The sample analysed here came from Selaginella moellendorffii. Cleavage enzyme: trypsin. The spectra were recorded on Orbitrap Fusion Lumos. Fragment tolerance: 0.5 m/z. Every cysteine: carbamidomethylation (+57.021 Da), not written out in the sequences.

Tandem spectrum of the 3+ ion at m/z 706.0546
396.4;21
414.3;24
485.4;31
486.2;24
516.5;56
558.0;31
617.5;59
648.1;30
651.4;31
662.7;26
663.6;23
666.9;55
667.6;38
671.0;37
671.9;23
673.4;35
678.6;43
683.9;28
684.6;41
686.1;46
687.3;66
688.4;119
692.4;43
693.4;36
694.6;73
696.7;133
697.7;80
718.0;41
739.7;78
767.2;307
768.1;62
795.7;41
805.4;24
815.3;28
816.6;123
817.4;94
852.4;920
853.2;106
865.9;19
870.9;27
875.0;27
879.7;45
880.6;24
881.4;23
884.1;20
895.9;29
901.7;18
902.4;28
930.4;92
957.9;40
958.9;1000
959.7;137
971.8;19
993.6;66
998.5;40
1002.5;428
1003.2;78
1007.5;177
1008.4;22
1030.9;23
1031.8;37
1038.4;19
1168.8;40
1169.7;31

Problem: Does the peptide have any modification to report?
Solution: No, none to report.

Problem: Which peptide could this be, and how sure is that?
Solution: LSGGVAVVTVGAQTETELKEK (prob. 99%)

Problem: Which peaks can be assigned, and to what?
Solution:
| m/z | ion |
|---|---|
| 414.3 | b5 |
| 485.4 | b6 |
| 617.5 | y11++ |
| 666.9 | y12++ |
| 767.2 | y14++ |
| 816.6 | y15++ |
| 852.4 | y16++ |
| 930.4 | y18++ |
| 958.9 | y19++ |
| 1002.5 | y20++ |

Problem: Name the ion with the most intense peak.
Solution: m/z 958.9 is assigned as y19++, that is, the last 19 residues (GGVAVVTVGAQTETELKEK), charge 2+.

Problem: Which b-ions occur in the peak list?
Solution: b5 and b6.